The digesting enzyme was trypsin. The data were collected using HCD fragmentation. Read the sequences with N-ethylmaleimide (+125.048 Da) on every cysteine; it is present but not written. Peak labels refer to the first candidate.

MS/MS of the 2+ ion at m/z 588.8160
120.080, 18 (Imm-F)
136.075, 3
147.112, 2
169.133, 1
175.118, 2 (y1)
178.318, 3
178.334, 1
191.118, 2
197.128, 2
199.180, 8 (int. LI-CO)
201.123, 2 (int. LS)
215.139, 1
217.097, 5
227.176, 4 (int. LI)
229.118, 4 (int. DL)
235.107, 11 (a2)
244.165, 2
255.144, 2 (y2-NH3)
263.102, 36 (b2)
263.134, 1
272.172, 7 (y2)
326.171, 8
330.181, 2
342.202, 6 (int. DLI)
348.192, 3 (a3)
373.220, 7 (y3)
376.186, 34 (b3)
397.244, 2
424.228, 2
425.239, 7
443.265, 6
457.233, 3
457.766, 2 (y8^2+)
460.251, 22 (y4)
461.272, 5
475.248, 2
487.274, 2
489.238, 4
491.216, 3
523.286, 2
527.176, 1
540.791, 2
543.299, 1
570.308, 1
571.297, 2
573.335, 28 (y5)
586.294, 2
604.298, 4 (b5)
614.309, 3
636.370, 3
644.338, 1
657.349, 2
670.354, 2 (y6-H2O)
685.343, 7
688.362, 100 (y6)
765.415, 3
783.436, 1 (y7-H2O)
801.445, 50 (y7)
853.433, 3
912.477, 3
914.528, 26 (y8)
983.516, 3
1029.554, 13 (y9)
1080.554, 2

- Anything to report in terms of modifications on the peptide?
  None.

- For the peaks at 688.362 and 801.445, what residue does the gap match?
  Between the peaks lies a gap of 113.083, matching leucine or isoleucine (L/I), for which the residue mass is 113.084.

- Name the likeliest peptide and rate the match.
  1) FDLIDLSTPR	near certain
Apparently also in the isolation window: RFFYAPAFEIYGGVK/3 at m/z 588.97, with y1 147.112; y5 523.286; b4 614.309; y6 636.370; b5 685.343; y7 765.415; b7 853.433; y8 912.477; y9 983.516